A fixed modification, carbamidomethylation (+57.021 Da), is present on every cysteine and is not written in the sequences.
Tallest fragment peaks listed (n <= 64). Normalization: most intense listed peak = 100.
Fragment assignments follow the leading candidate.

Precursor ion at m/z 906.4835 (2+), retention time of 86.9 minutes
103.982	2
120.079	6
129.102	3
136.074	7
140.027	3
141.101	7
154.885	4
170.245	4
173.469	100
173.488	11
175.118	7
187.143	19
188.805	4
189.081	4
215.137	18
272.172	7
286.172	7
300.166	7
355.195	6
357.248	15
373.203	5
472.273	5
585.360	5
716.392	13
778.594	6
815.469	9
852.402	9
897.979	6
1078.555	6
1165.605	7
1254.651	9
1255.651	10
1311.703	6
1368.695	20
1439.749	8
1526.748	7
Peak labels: y3 +PLK at 357.248, y4 +D at 472.273, y5 +L at 585.360, y6 +M at 716.392, y7 +V at 815.469, y11 at 1254.651, y12 +G at 1311.703, y13 +G at 1368.695, y14 +A at 1439.749, y15 +S at 1526.748, b2 +TL at 215.137, b3 +A at 286.172, b4 +S at 373.203, y1-18 at 129.102, b4-18 at 355.195, b12-18 at 1078.555, a2 at 187.143, precursor-17^2+ at 897.979, y11 isotope at 1255.651
Sequences that fit:
1) TLASAGGPDNLVMLDPLK (confident)
Calculated monoisotopic mass: 1810.9499 Da | Explained intensity: 47% | Cleavages seen: 11 of 17 | Protein: Alpha-adducin (ROHU_022132, A0A498N6U6) | Position in protein: 350-367 | Species: Labeo rohita | Measured neutral mass: 1810.952 Da

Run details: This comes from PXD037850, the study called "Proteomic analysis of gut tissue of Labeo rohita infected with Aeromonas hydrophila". In terms of species, the sample is from Labeo rohita. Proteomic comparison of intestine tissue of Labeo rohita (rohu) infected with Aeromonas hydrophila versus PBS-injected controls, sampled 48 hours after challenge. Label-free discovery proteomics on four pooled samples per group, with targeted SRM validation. Digestion of the proteins employed trypsin. For these measurements the instrument was Orbitrap Fusion and fragmentation was done by HCD.